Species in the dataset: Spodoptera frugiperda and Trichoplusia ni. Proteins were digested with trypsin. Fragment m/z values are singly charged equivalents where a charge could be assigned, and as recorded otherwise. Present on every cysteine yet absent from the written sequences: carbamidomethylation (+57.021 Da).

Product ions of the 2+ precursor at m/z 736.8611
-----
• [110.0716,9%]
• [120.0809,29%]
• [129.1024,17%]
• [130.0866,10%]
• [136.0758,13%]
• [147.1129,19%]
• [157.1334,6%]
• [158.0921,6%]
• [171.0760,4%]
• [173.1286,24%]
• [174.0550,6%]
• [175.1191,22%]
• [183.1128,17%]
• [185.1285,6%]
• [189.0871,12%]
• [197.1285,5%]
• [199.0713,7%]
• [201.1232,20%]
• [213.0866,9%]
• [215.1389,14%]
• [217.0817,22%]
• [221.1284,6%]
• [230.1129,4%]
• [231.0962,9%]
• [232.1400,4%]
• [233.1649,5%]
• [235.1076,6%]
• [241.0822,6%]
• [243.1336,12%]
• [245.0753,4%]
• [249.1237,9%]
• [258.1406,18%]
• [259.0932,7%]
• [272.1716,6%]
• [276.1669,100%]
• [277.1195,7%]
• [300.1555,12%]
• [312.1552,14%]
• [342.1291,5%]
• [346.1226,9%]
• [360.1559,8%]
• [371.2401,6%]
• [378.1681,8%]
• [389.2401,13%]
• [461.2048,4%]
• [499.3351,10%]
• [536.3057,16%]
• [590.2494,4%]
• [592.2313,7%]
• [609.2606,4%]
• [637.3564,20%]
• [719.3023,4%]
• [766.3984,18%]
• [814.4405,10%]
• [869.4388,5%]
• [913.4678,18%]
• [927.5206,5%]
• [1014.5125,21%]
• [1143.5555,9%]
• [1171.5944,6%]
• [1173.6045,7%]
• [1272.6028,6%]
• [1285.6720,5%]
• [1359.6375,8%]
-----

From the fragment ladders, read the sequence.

Neutral mass 1471.708 Da (precursor m/z 736.8611, 2+).

y ladder from the C-terminus, baseline water + proton = 19.018:
y1 147.1129: +128.0951 = K
y3 389.2401: +242.1272 = perhaps E + L/I, or K + N (order unknown)
y4 536.3057: +147.0656 = F
y5 637.3564: +101.0507 = T
y6 766.3984: +129.0420 = E
y7 913.4678: +147.0694 = F
y8 1014.5125: +101.0447 = T
y9 1143.5555: +129.0430 = E
y10 1272.6028: +129.0473 = E
y11 1359.6375: +87.0347 = S
From the final y ion to the whole peptide (MH+): 113.08 = L/I

These singly charged ions give only part of the sequence: LSEETFETF[242.1272 Da]K. Read L as L or I.

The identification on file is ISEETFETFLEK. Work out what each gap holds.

LE accounts for the 242.1272 gap (calc. 242.127).
Its calculated mass is 1471.708 Da, and the precursor gives 1471.708.

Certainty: 0.99
Ions assigned: imm. F at 120.08; y1-H2O at 129.10; y1-NH3 at 130.09; y1 at 147.11; a2 at 173.13; b2-H2O at 183.11; b2 at 201.12; b3-H2O at 312.16; internal SEE at 346.12; internal ETF-H2O at 360.16; internal ETF at 378.17; y3 at 389.24; y4 at 536.31; y5 at 637.36; y6 at 766.40; y7 at 913.47; y8 at 1014.51; y9 at 1143.56; y10 at 1272.60; y11 at 1359.64